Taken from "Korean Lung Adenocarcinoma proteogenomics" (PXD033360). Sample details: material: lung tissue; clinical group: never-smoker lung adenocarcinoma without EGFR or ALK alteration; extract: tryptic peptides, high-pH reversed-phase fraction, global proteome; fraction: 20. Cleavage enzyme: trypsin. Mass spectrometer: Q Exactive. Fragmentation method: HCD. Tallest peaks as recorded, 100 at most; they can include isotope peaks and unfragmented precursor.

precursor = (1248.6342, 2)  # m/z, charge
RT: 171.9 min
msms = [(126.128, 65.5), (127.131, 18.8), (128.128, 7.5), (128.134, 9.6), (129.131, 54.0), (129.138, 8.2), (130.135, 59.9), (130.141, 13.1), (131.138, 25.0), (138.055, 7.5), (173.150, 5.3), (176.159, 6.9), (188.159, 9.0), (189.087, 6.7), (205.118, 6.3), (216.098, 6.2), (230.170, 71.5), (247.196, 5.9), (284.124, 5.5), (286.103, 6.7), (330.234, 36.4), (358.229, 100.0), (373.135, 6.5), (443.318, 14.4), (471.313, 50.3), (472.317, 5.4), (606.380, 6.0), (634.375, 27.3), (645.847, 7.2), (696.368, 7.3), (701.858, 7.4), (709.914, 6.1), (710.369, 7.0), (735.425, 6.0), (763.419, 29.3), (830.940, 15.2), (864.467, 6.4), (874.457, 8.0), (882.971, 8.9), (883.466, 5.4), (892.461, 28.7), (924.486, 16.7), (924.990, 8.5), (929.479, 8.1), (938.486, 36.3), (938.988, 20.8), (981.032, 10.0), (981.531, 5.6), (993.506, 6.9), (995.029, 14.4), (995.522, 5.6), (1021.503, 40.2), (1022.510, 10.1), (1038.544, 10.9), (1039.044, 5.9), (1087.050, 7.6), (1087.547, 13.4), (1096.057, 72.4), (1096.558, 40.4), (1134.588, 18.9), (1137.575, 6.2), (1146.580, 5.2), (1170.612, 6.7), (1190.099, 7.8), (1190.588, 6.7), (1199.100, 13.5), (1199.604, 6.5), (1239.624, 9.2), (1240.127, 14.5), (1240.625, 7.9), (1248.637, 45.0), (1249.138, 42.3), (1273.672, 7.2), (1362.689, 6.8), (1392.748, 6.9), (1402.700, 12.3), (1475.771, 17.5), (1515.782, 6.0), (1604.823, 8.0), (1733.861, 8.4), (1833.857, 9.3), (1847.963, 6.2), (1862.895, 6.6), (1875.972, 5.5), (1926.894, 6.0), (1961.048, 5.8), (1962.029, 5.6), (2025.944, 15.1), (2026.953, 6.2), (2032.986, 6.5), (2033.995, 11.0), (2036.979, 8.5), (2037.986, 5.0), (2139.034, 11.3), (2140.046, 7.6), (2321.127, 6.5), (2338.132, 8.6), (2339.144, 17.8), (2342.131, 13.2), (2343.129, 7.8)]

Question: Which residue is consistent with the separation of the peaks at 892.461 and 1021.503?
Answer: Gap of 129.042 observed, consistent with residue mass 129.043 for glutamate (E).

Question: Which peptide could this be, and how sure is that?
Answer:
- (+229.16)-QLYEEEIRELQSQISDTSV (very strong)

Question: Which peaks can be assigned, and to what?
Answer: y2 (205.118); y12 (1362.689); y13 (1475.771); y14 (1604.823); y15 (1733.861); y16 (1862.895); y17 (2025.944); y18 (2139.034); b1 (358.229); b2 (471.313); b3 (634.375); b4 (763.419); b5 (892.461); b6 (1021.503); b7 (1134.588); b9²⁺ (710.369); b11²⁺ (830.940); b12²⁺ (874.457); b13 (1875.972); b13²⁺ (938.486); b14²⁺ (995.029); b15²⁺ (1038.544); b16²⁺ (1096.057); b17²⁺ (1146.580); b18²⁺ (1190.099); b8-NH3 (1273.672); b9-NH3 (1402.700); b9-NH3²⁺ (701.858); b10-NH3 (1515.782); b13-H2O²⁺ (929.479); b16-H2O²⁺ (1087.050); b16-NH3²⁺ (1087.547); b17-H2O²⁺ (1137.575); a1 (330.234); a2 (443.318); a3 (606.380); a4 (735.425); a5 (864.467); a6 (993.506); a13 (1847.963); prec-H2O²⁺ (1239.624); prec²⁺ (1248.637); internal-TS (189.087); internal-QS (216.098); intact tag (230.170); tag reporter (126.128); tag reporter (127.131); tag reporter (128.128); tag reporter (128.134); tag reporter (129.131); tag reporter (129.138); tag reporter (130.135); tag reporter (130.141); tag reporter (131.138); b2 iso1 (472.317); b13²⁺ iso1 (938.988); b14²⁺ iso1 (995.522); b6 iso1 (1022.510); b15²⁺ iso1 (1039.044); b16²⁺ iso1 (1096.558); prec-H2O²⁺ iso1 (1240.127); prec-H2O²⁺ iso2 (1240.625); prec²⁺ iso1 (1249.138); y17 iso1 (2026.953); y18 iso1 (2140.046)

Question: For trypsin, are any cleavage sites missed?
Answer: Yes: after R8 (1 in all).

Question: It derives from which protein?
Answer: Keratin, type II cytoskeletal 8 (KRT8, P05787), residues 226 to 244.

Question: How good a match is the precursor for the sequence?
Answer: The theoretical m/z is 1248.6370, which gives an error of -2.2 ppm.

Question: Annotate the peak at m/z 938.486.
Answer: m/z 938.486 = b13²⁺; the first 13 residues (QLYEEEIRELQSQ), charge 2+.